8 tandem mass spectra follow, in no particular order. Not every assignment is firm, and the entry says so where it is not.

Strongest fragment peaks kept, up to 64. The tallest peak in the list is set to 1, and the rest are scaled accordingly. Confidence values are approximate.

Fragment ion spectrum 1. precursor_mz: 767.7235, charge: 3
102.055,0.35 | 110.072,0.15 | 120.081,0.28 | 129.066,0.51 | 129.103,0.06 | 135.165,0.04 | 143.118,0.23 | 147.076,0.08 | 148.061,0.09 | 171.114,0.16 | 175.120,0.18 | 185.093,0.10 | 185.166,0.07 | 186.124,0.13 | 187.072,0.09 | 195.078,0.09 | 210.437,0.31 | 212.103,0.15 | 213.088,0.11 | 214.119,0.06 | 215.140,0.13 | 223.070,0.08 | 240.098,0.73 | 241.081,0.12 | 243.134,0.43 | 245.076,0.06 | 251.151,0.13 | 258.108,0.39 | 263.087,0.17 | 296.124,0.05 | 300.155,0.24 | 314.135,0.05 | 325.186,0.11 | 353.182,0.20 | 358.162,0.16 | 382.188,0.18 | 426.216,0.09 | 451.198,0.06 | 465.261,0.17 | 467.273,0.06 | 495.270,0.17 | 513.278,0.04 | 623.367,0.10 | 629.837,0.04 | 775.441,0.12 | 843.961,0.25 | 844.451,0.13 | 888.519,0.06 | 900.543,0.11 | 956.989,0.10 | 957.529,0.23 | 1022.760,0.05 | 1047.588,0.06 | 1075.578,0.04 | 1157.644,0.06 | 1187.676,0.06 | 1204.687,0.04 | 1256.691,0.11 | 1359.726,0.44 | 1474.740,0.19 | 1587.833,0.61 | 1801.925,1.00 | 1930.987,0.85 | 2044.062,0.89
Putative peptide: EQLEDVLDTLTDRE[+14.0157]ENVLR (0.35) / EQLEDVLDTLTDREE[+14.0157]NVLR (0.35) / EQLEDVLDTLTDR[+14.0157]EENVLR (0.20)
The site of the modification is ambiguous.
From protein: RNA polymerase sigma factor SigA (sigA, P06224)
Peak assignments (top candidate): 175.120 (y1 +R); 465.261 (y7^2); 629.837 (y10^2 +LTD); 1359.726 (y11 +T); 1474.740 (y12 +D); 1587.833 (y13 +L); 843.961 (y14^2 +V); 1801.925 (y15 +D); 1930.987 (y16 +E); 2044.062 (y17 +L); 258.108 (b2 +EQ); 956.989 (y16-H2O^2); 240.098 (b2-H2O); 241.081 (b2-NH3); 353.182 (b3-H2O); 102.055 (a1); 186.124 (internal NV-CO); 214.119 (internal NV); 215.140 (internal TL); 243.134 (internal LE); 245.076 (internal ED); 358.162 (internal LED)

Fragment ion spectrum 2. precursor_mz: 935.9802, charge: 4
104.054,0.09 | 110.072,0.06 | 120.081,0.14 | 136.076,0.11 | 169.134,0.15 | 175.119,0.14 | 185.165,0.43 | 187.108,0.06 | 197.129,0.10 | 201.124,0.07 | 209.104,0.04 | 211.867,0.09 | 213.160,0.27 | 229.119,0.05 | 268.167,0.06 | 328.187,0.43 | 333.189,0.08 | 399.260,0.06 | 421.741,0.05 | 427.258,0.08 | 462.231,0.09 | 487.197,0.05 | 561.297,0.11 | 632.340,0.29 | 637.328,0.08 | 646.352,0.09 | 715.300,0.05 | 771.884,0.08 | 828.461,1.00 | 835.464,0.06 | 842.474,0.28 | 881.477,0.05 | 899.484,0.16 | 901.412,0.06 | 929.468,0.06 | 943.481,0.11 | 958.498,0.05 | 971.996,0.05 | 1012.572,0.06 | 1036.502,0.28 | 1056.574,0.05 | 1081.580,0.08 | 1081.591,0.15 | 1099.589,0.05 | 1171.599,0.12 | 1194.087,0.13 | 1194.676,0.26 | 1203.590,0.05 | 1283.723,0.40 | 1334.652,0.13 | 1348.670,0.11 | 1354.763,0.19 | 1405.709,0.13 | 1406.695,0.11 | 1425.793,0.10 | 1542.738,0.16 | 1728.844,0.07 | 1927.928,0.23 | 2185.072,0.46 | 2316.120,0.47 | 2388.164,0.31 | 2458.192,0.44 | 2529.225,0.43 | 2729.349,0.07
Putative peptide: VIDVGTGSGILSIAAAMLEAE[+14.0157]SVHAYDLDPVAVESAR (0.50) / VIDVGTGSGILSIAAAMLE[+14.0157]AESVHAYDLDPVAVESAR (0.35)
The site of the modification is ambiguous.
From protein: Ribosomal protein L11 methyltransferase (prmA, P54460)
Peak assignments (top candidate): 175.119 (y1 +R); 333.189 (y3 +SA); 462.231 (y4 +E); 561.297 (y5 +V); 632.340 (y6 +A); 828.461 (y8 +PV); 943.481 (y9 +D); 1056.574 (y10 +L); 1171.599 (y11 +D); 1334.652 (y12 +Y); 1405.709 (y13 +A); 1542.738 (y14 +H); 771.884 (y14^2); 1728.844 (y16 +SV); 971.996 (y18^2 +AE[+14.0157]); 1036.502 (y19^2 +E); 2185.072 (y20 +L); 2316.120 (y21 +M); 1194.087 (y22^2 +A); 2458.192 (y23 +A); 2529.225 (y24 +A); 2729.349 (y26 +SI); 213.160 (b2 +VI); 328.187 (b3 +D); 427.258 (b4 +V); 899.484 (b10); 1012.572 (b11 +L); 1099.589 (b12 +S); 1283.723 (b14 +IA); 1354.763 (b15 +A); 1425.793 (b16 +A); 881.477 (b10-H2O); 1081.591 (b12-H2O); 1194.676 (b13-H2O); 185.165 (a2); 399.260 (a4); 169.134 (internal PV-CO); 187.108 (internal SV); 197.129 (internal PV); 201.124 (internal LS); 209.104 (internal HA); 229.119 (internal ID); 268.167 (internal PVA); 487.197 (internal HAYD); 104.054 (M immonium); 110.072 (H immonium); 136.076 (Y immonium)

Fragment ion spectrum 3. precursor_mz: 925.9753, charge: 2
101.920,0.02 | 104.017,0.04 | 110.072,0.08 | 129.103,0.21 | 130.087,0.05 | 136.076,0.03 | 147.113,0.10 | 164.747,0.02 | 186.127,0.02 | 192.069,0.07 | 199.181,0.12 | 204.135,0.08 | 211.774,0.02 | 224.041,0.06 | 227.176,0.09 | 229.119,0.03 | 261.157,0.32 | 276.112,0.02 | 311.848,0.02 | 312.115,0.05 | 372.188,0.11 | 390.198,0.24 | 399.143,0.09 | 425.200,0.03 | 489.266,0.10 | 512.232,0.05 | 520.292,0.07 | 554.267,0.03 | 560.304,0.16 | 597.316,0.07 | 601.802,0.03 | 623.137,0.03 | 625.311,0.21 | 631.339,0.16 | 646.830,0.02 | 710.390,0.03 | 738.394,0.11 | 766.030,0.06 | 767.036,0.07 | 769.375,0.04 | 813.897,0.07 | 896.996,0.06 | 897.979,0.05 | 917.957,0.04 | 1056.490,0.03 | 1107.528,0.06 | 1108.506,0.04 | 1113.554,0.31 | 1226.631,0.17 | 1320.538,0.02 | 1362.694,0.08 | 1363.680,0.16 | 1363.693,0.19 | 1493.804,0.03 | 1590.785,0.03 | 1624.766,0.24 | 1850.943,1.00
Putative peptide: LISC[+71.0371]HLGN[-17.0265]GASIAAVEGGK (0.35)
Peak assignments: 147.113 (y1 +K); 204.135 (y2 +G); 261.157 (y3 +G); 390.198 (y4 +E); 489.266 (y5 +V); 560.304 (y6 +A); 631.339 (y7 +A); 1113.554 (y13); 1226.631 (y14 +L); 1363.693 (y15 +H); 769.375 (y16^2 +C[+71.0371]); 1624.766 (y17 +S); 227.176 (b2 +LI); 625.311 (b5 +SC[+71.0371]H); 738.394 (b6 +L); 1107.528 (b11); 554.267 (b11^2); 1362.694 (b14 +IAA); 1590.785 (b16 +VE); 129.103 (y1-H2O); 130.087 (y1-NH3); 372.188 (y4-H2O); 601.802 (b12-H2O^2); 199.181 (a2); 597.316 (a5); 1850.943 (prec); 229.119 (internal VE); 312.115 (internal C[+71.0371]H); 399.143 (internal SC[+71.0371]H); 512.232 (internal ISC[+71.0371]H); 110.072 (H immonium)

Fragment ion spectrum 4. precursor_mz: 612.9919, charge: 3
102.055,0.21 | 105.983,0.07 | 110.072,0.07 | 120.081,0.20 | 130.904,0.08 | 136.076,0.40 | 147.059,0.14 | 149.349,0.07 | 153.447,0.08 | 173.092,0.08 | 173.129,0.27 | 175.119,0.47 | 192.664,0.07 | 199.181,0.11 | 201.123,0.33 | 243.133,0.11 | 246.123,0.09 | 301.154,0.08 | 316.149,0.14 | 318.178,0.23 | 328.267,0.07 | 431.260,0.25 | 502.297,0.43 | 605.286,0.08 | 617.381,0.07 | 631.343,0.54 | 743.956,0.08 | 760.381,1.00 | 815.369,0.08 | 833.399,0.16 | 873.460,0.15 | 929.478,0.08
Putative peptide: LSYATSLDLLEEAIE[+14.0157]R (0.90)
Chemical formula: C81H133N19O29; Share of listed intensity explained: 79%; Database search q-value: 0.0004; From protein: Aspartate aminotransferase (aspB, P53001); Order not shown by the fragments: L1-S2, Y3-L9
Peak assignments: 175.119 (y1 +R); 318.178 (y2 +E[+14.0157]); 431.260 (y3 +I); 502.297 (y4 +A); 631.343 (y5 +E); 760.381 (y6 +E); 873.460 (y7 +L); 201.123 (b2 +LS); 301.154 (y2-NH3); 605.286 (b6-H2O); 833.399 (b8-H2O); 173.129 (a2); 173.092 (internal AT); 243.133 (internal LE); 316.149 (internal SLD); 102.055 (E immonium); 136.076 (Y immonium)

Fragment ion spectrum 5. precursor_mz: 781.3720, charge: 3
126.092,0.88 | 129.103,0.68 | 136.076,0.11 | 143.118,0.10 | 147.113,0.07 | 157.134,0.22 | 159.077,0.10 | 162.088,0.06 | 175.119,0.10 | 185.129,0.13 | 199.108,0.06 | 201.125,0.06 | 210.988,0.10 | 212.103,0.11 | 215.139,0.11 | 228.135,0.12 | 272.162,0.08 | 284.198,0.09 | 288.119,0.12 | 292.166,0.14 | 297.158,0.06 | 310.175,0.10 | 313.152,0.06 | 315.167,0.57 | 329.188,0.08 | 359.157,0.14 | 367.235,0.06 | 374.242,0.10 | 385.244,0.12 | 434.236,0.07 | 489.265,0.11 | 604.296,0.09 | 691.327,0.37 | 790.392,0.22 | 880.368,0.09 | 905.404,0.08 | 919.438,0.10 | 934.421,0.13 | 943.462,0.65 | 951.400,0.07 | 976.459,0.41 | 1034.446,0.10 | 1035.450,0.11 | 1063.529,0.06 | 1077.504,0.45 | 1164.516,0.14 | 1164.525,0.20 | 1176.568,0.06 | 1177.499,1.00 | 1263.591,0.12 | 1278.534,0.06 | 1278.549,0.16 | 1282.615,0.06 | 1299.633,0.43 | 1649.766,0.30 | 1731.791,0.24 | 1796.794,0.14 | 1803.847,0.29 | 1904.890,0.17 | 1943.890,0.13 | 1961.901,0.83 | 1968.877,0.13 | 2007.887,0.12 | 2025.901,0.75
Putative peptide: KYKPN[+0.9840]MTC[+71.0371]QVTGEVSDDNLK (0.60) / KYKPNMTC[+71.0371]Q[+0.9840]VTGEVSDDNLK (0.25)
The site of the modification is ambiguous.
Peak assignments (top candidate): 147.113 (y1 +K); 374.242 (y3 +NL); 489.265 (y4 +D); 604.296 (y5 +D); 691.327 (y6 +S); 790.392 (y7 +V); 919.438 (y8 +E); 976.459 (y9 +G); 1077.504 (y10 +T); 1176.568 (y11 +V); 292.166 (b2 +KY); 1968.877 (b17); 129.103 (y1-H2O); 136.076 (Y immonium)

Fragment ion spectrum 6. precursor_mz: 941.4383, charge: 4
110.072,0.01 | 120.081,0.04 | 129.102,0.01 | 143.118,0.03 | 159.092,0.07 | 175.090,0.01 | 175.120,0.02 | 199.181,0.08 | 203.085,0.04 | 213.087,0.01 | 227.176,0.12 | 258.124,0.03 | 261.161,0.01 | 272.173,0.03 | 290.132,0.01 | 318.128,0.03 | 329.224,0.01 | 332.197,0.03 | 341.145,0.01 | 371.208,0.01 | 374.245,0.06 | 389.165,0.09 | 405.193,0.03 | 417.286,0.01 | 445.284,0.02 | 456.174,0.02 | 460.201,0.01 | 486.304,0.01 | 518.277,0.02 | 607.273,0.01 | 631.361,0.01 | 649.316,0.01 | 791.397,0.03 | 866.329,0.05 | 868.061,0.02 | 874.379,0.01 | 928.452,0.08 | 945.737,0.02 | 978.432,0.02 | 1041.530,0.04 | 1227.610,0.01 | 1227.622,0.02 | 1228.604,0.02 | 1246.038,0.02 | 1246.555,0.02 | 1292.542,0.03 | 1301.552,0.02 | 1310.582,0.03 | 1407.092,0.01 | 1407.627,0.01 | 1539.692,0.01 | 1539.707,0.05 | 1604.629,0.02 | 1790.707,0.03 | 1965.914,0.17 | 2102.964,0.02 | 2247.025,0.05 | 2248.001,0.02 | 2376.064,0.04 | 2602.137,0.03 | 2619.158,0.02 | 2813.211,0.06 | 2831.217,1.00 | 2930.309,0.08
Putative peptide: no reliable match

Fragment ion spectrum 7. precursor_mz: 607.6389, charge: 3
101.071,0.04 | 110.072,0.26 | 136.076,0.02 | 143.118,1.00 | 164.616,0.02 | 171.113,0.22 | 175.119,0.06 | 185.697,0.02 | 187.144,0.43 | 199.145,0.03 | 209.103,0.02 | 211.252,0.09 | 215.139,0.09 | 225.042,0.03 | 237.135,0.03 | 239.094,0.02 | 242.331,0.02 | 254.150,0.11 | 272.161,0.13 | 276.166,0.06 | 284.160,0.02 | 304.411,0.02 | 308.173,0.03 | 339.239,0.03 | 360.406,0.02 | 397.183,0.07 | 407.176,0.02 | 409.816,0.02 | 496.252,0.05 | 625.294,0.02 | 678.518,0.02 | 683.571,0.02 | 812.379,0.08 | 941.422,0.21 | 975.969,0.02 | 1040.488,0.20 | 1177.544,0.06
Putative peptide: GITISTAHVEYE[+14.0157]TETR (0.45) / GITISTAHVEYETE[+14.0157]TR (0.45)
The site of the modification is ambiguous.
From protein: Elongation factor Tu (tuf, P33166)
Peak assignments (top candidate): 175.119 (y1 +R); 276.166 (y2 +T); 812.379 (y6); 941.422 (y7 +E); 1040.488 (y8 +V); 1177.544 (y9 +H); 171.113 (b2 +GI); 272.161 (b3 +T); 254.150 (b3-H2O); 143.118 (a2); 187.144 (internal IT-CO); 209.103 (internal AH); 215.139 (internal IT); 237.135 (internal HV); 308.173 (internal AHV); 397.183 (internal STAH); 110.072 (H immonium); 136.076 (Y immonium)

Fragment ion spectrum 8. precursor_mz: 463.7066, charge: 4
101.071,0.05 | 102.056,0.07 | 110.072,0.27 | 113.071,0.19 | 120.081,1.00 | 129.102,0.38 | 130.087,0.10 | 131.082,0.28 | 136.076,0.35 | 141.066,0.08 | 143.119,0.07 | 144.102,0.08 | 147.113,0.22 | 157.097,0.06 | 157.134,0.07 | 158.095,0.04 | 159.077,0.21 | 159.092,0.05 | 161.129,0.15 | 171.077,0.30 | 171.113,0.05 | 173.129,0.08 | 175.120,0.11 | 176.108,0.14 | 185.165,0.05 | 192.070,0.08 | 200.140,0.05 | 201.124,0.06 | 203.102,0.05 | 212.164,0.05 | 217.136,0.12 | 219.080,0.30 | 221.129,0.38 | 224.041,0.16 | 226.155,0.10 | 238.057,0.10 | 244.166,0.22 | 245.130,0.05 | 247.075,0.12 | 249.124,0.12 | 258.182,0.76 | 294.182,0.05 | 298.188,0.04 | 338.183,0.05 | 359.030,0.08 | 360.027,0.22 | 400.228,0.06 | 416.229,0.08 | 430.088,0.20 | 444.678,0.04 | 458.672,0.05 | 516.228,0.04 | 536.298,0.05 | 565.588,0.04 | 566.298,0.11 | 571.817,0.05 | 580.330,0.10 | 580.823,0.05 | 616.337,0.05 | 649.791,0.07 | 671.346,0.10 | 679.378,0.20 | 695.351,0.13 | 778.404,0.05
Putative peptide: GTFTM[+15.9949]HMDHYE[+14.0157]EVPK (0.15) / GTFTM[+15.9949]HMDHYEE[+14.0157]VPK (0.15) / GTFTMHM[+15.9949]DHYE[+14.0157]EVPK (0.05)
The site of the modification is ambiguous.
Peak assignments (top candidate): 147.113 (y1 +K); 244.166 (y2 +P); 778.404 (y6); 649.791 (y10^2); 516.228 (y12^3 +TM[+15.9949]); 159.077 (b2 +GT); 129.102 (y1-H2O); 130.087 (y1-NH3); 226.155 (y2-H2O); 141.066 (b2-H2O); 131.082 (a2); 102.056 (E immonium); 110.072 (H immonium); 120.081 (F immonium); 136.076 (Y immonium)

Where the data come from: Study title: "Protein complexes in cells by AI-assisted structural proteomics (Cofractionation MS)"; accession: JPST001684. Source organism: Bacillus subtilis subsp. subtilis str. 168. The enzyme used for digestion was trypsin. The mass spectrometer used for acquisition was Q Exactive.